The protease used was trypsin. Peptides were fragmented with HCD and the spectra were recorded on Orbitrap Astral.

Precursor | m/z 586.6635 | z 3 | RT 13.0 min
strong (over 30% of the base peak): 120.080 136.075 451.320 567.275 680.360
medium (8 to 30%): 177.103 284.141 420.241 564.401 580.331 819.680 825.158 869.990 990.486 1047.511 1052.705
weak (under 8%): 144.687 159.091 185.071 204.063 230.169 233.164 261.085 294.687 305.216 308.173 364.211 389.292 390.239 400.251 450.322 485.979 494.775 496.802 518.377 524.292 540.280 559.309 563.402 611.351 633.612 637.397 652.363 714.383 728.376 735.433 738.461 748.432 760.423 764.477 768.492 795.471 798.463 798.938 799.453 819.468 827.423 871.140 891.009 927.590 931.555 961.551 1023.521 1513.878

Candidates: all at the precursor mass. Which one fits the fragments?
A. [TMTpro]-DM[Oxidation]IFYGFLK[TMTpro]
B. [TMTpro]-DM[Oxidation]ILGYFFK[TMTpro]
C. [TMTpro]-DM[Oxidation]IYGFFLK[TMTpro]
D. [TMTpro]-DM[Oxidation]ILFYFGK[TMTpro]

A

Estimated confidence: very strong
Peak identities: immonium F (120.08) | immonium Y (136.08) | cleaved tag (305.22) | b1 (420.24) | y1 (451.32) | y2 (564.40) | b2 (567.28) | a3 (652.36) | b3 (680.36) | y4 (768.49) | b4 (827.42) | y5 (931.56) | b5 (990.49) | b6 (1047.51)